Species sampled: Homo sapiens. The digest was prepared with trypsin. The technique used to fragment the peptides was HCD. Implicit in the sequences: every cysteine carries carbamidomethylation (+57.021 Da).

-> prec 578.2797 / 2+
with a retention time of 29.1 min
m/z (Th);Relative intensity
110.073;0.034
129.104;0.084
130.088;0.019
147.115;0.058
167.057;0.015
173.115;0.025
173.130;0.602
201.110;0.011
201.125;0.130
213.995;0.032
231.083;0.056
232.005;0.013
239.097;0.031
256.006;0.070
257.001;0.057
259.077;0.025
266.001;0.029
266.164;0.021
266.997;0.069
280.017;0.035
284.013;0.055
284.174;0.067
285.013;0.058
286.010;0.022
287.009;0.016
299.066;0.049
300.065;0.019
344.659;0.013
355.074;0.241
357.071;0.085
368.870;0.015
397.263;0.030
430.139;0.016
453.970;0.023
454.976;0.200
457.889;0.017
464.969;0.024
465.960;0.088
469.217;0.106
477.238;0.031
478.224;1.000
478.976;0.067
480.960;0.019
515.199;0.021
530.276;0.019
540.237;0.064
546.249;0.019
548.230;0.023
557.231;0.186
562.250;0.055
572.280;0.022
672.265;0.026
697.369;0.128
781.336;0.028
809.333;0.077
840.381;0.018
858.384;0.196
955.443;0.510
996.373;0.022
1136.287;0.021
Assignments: 147.115 = y1 +K; 284.174 = y2 +H; 397.263 = y3 +L; 858.384 = y7; 955.443 = y8 +P; 478.224 = y8(2+); 201.125 = b2 +TV; 129.104 = y1-H2O; 130.088 = y1-NH3; 266.164 = y2-H2O; 840.381 = y7-H2O; 469.217 = y8-H2O(2+); 173.130 = a2; 110.073 = imm H
Match: TVPCGN[+0.9840]ELHK
Probability correct: 99%
PTMs: deamidation on N6; Elemental formula: C48H78N14O17S; Precursor error: +5.0 ppm; Backbone bonds with an ion: 5 of 9; Protein: Ras-related protein Rab-31 (RAB31, Q13636)